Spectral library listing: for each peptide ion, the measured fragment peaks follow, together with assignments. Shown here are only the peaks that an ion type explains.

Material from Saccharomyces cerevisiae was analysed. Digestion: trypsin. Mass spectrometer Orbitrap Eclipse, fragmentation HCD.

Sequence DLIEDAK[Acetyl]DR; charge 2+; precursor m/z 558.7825
<peaks>
[126.092,727] immonium K(ac)-NH3
[143.118,60] immonium K(ac)
[175.120,250] y1
[201.124,645] a2
[211.109,51] b2-H2O
[215.140,78] internal IE-CO
[229.119,359] b2
[243.135,84] internal IE
[290.148,49] y2
[342.203,48] b3
[460.253,77] y3
[531.290,254] y4
[646.317,484] y5
[757.349,103] y6-H2O
[775.359,999] y6
[888.443,404] y7
</peaks>
Probability: 0.99

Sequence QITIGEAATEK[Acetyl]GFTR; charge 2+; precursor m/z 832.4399
<peaks>
[175.119,90] y1
[214.156,359] a2
[224.140,75] b2-H2O
[242.151,189] b2
[325.188,241] b3-H2O
[326.172,128] b3-NH3
[343.198,136] b3
[438.272,57] b4-H2O
[439.256,48] b4-NH3
[480.257,104] y4
[650.364,141] y5
[779.407,87] y6
[823.432,178] parent-H2O++
[880.454,223] y7
[951.491,309] y8
[1022.529,408] y9
[1151.572,196] y10
[1208.593,999] y11
[1321.678,298] y12
[1422.728,576] y13
</peaks>
Probability: 0.99